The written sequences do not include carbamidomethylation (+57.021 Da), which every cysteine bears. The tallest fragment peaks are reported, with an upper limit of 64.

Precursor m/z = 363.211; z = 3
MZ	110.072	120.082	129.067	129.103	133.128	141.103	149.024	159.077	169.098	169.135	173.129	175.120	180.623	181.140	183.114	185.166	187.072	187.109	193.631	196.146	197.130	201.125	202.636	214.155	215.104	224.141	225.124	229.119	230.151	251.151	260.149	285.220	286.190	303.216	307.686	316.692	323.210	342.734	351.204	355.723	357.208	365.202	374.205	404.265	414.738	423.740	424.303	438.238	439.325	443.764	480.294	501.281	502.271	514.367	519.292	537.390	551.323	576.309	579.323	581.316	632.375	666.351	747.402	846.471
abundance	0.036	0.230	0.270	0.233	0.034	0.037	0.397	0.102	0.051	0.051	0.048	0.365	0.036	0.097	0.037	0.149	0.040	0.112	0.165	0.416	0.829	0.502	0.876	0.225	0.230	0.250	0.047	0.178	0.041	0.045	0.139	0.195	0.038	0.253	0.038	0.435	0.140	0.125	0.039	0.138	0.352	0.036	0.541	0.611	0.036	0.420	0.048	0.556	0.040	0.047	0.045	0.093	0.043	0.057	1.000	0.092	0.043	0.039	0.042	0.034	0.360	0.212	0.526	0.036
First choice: QIVDLDTKR
Match confidence: firm
Molecular formula: C46H82N14O16
Theoretical neutral mass: 1086.6033 Da
Matched intensity: 68%
Backbone bonds with an ion: 7 of 8
Protein match: p53 and DNA damage-regulated protein 1 (PDRG1, Q9NUG6)
Organism: Homo sapiens
Neutral mass: 1086.611 Da
Order taken from the database: Q1-I2
Fragment ions: 519.292 is y4 | 202.636 is y3++ | 404.265 is y3 | 438.238 is b4-H2O | 374.205 is y6++ | 747.402 is y6 | 201.125 is DL-CO internal | 316.692 is y5++ | 423.740 is y7++ | 175.120 is y1 | 632.375 is y5 | 357.208 is precursor-H2O+++ | 303.216 is y2 | 224.141 is b2-H2O | 215.104 is VD internal | 214.155 is a2 | 666.351 is b6-H2O | 229.119 is DL internal | 193.631 is y3-H2O++ | 323.210 is b3-H2O | 260.149 is y4++ | 187.109 is VD-CO internal | 501.281 is y4-H2O | 225.124 is b2-NH3 | 551.323 is b5-H2O | 230.151 is TK internal | 307.686 is y5-H2O++ | 286.190 is y2-NH3 | 365.202 is y6-H2O++ | 846.471 is y7 | 414.738 is y7-H2O++

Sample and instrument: The sample was prepared from Homo sapiens. Conditions of this sample: extract: whole proteome; method: triplex SILAC (light/medium/heavy), basic reversed-phase fractionation, Q Exactive; silac mix: light DMSO, medium lenalidomide 1 uM, heavy lenalidomide 10 uM; fraction: 17. Proteins were digested with trypsin. Ion dissociation was performed by HCD.